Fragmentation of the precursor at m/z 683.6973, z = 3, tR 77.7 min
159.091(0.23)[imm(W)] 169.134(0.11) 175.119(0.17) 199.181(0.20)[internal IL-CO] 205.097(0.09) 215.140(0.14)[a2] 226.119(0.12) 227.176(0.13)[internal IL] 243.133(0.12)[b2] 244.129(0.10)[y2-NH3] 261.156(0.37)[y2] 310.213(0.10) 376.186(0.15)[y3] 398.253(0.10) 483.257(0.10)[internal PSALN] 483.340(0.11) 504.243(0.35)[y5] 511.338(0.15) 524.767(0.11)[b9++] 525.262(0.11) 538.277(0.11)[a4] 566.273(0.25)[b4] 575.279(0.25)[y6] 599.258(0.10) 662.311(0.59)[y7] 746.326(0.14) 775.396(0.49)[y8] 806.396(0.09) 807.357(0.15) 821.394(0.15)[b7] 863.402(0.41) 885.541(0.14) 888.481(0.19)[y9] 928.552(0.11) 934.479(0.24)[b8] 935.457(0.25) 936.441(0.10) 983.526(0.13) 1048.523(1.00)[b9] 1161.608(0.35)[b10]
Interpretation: IEWHPSALNILLSAGADNK
ID confidence: confident
Elemental formula: C92H145N25O28 | Explained intensity: 68% | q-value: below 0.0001 | Protein match: Coronin (DPMN_178952, A0A9D4EDQ1) | Residues: 138-156 | Organism: Dreissena polymorpha | Precursor neutral mass: 2048.070 Da | Order not shown by the fragments: I1-E2, W3-H4, P5-A7, G15-A16, N18-K19

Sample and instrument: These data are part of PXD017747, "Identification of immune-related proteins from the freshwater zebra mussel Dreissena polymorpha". Sample source (organism): Dreissena polymorpha. Protease: trypsin. Recorded on Q Exactive HF.